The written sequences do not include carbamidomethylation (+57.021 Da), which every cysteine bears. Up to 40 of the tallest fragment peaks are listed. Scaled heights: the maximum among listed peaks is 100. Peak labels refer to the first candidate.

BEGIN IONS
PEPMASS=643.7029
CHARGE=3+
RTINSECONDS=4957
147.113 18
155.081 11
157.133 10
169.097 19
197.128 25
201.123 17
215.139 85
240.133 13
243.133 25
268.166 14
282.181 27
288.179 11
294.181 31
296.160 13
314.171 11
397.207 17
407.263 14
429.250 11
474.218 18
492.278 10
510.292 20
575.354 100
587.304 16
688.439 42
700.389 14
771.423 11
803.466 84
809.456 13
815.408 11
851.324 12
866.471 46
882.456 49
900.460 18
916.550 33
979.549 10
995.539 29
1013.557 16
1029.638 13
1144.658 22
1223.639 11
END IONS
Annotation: y1 = 147.11 | y2 = 294.18 | y3 = 407.26 | y5 = 575.35 | y5^2+ = 288.18 | y6 = 688.44 | y7 = 803.47 | y8 = 916.55 | y9 = 1029.64 | y10 = 1144.66 | b2 = 243.13 | b3 = 314.17 | b8 = 900.46 | b9 = 1013.56 | b3-18 = 296.16 | b5-18 = 510.29 | b8-18 = 882.46 | b9-18 = 995.54 | b11-18 = 1223.64 | b15-18^2+ = 809.46 | a2 = 215.14 | internal PA = 169.10 | internal LPA = 282.18 | internal DLPA = 397.21 | internal PALF = 429.25 | internal TEKD = 474.22
Leading candidate: ELALTEKDIIDLPALFK 98%
PTMs: none; Molecular formula: C90H149N19O27; Mass error: -0.1 ppm; Cleavages seen: 11 of 16; Protein: Protein-arginine deiminase type-2 (Padi2, Q08642); Position in protein: 566-582; Taxon: Mus musculus; Precursor neutral mass: 1928.087 Da

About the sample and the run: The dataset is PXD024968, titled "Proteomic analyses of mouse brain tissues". Sample species: Mus musculus. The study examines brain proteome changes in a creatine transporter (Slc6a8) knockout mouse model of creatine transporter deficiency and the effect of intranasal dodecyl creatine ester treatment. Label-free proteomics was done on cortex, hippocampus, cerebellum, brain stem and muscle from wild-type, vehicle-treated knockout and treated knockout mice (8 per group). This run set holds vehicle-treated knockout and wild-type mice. The protease here was trypsin. Which instrument and fragmentation? Q Exactive HF and HCD.